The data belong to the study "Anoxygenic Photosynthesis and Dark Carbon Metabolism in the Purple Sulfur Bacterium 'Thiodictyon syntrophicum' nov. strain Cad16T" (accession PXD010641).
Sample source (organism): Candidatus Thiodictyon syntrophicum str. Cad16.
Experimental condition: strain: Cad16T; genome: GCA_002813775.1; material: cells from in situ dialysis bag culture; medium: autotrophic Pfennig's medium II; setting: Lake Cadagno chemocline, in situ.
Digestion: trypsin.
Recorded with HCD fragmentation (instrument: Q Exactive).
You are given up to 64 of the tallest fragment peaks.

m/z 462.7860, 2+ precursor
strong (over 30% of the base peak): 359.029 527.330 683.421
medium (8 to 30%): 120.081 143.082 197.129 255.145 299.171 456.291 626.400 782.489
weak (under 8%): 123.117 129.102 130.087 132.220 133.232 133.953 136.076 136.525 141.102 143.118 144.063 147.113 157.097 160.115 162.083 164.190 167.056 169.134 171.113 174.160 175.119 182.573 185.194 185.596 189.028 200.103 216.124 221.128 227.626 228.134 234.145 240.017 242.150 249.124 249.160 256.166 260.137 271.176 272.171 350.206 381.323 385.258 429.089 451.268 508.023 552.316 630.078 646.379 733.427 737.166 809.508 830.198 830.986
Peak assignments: 129.102 internal-VG-CO; 143.082 b2; 143.118 internal-AV-CO; 157.097 internal-VG; 171.113 internal-AV; 175.119 y1; 228.134 internal-AVG; 242.150 b3; 255.145 y2-NH3; 256.166 internal-VGV; 271.176 a4; 272.171 y2; 299.171 b4; 385.258 y3; 451.268 b6-H2O; 456.291 y4; 527.330 y5; 626.400 y6; 683.421 y7; 782.489 y8
Top candidate: AAVGVAALPR (confidence 0.99)
Formula: C41H73N13O11
Calculated mass: 923.5553 Da
Explained intensity: 61%
Bond coverage: 8 of 9
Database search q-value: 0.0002
Measured neutral mass: 923.557 Da
Stretches of unproven order: none